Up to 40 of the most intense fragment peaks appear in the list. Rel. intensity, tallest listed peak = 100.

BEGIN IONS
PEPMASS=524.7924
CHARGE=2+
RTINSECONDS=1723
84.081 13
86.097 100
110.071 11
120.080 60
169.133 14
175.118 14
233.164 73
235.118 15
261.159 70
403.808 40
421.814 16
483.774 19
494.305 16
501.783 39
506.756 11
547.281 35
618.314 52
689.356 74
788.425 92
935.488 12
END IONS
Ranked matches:
* IFVAAGSEVR - 0.99
Mods: none; Calculated monoisotopic mass: 1047.5713 Da; Error: -1.0 ppm; Intensity explained: 75%; Bonds covered: 6 of 9; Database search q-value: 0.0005; Source protein: Bardet-Biedl syndrome 7 protein homolog (bbs7.L, A0A1L8HUP6); Location: 82-91; Neutral mass: 1047.570 Da; Residues the ladder does not order: G6-V9
Interpreted peaks: 86.097 immonium L/I, 120.080 immonium F, 175.118 y1, 233.164 a2, 261.159 b2, 547.281 y5, 618.314 y6, 689.356 y7, 788.425 y8, 935.488 y9

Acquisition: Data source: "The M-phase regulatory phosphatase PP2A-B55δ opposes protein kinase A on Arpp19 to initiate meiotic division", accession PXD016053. This one is from Xenopus laevis. Cleavage enzyme: trypsin. Instrument: Q Exactive Plus.